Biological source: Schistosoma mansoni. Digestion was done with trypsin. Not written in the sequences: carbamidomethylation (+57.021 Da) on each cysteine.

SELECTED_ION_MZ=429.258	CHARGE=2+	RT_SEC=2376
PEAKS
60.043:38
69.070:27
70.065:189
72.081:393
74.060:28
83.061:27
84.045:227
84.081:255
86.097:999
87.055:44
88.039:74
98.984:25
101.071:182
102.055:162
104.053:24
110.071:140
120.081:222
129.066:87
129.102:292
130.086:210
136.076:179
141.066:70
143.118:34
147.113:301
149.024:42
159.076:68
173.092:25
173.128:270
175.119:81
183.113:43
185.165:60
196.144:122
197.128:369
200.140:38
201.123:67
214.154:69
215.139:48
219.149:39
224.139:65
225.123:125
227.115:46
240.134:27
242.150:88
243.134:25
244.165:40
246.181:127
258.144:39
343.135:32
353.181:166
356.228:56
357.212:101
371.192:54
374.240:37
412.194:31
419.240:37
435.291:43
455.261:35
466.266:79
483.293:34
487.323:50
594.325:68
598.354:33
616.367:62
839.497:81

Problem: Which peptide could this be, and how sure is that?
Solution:
1. QLEIQVK 0.99

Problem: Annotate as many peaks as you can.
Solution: y1 at 147.113; y2 at 246.181; y3 at 374.240; y4 at 487.323; y4(2+) at 244.165; y5 at 616.367; b2 at 242.150; b3 at 371.192; y1-18 at 129.102; y1-17 at 130.086; y3-18 at 356.228; y3-17 at 357.212; y5-18 at 598.354; b2-18 at 224.139; b2-17 at 225.123; b3-18 at 353.181; b4-18 at 466.266; b5-18 at 594.325; a1 at 101.071; a2 at 214.154; LE-28 internal at 215.139; LE internal at 243.134; imm. V at 72.081; imm. E-18 at 84.045; imm. K-17 at 84.081; imm. L/I at 86.097; imm. E at 102.055

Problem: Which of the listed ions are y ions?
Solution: y1, y2, y3, y4 and y5.